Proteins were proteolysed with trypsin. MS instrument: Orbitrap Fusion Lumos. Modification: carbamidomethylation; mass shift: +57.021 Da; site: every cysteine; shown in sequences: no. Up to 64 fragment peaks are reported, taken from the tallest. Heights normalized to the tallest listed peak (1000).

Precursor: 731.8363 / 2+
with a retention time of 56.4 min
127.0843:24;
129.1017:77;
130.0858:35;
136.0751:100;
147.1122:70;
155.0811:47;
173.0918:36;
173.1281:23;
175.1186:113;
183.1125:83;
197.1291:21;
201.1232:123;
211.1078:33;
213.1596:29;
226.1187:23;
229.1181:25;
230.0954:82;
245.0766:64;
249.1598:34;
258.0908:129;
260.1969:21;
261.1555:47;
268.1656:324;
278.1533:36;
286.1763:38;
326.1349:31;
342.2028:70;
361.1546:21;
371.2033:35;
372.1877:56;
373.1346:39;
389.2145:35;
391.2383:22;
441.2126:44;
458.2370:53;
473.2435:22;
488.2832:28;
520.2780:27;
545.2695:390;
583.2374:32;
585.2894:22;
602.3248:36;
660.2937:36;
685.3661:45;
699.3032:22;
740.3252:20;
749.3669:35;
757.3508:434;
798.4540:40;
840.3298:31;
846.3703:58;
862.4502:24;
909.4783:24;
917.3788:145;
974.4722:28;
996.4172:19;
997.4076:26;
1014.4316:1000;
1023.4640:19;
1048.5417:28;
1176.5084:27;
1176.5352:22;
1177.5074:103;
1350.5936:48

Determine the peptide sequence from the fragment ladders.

The precursor has m/z 731.8363 and charge 2+, which gives a neutral mass of 1461.658 Da.

With water plus a proton (19.018) as the starting point, the y ladder from the C-terminus reads:
y1 175.1186: +156.1008 = R
y 458.2370: +283.1184 = a mass that would fit P + W
y 545.2695: +87.0325 = S
y 660.2937: +115.0242 = D
y 757.3508: +97.0571 = P
y 917.3788: +160.0280 = C(+57.02)
y 1014.4316: +97.0528 = P
y 1177.5074: +163.0758 = Y
Interval from the last y ion to the full peptide (MH+): 285.16 = a mass that would fit E + R, or V + W

b series, reading in from the N-terminus, initial value a proton (1.007):
b2 173.0918: +172.0845 = a mass that would fit A + T
b3 286.1763: +113.0845 = L/I

The steps fix [172.0845 Da]LYPCPDS[283.1184 Da]R, where a mass stands for residues that they leave open. Each L may be isoleucine.

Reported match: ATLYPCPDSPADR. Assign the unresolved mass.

172.0845 = AT (calculated 172.085)
283.1184 = PAD (calculated 283.117)
The peptide's calculated mass is 1461.656 Da.

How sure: near certain, 99%
Matched peaks: 136.0751 is immonium Y | 155.0811 is b2-H2O | 173.0918 is b2 | 175.1186 is y1 | 230.0954 is internal PC-CO | 258.0908 is internal PC | 268.1656 is b3-H2O | 286.1763 is b3 | 441.2126 is y4-NH3 | 458.2370 is y4 | 545.2695 is y5 | 583.2374 is internal PDSPAD | 660.2937 is y6 | 740.3252 is y7-NH3 | 757.3508 is y7 | 917.3788 is y8 | 996.4172 is y9-H2O | 997.4076 is y9-NH3 | 1014.4316 is y9 | 1177.5074 is y10
Likely interfering peptide: EVDEQIM(ox)NVQNK/2 at m/z 731.85, with 147.1122 is y1 | 229.1181 is b2 | 261.1555 is y2 | 389.2145 is y3 | 488.2832 is y4 | 602.3248 is y5 | 749.3669 is y6 | 862.4502 is y7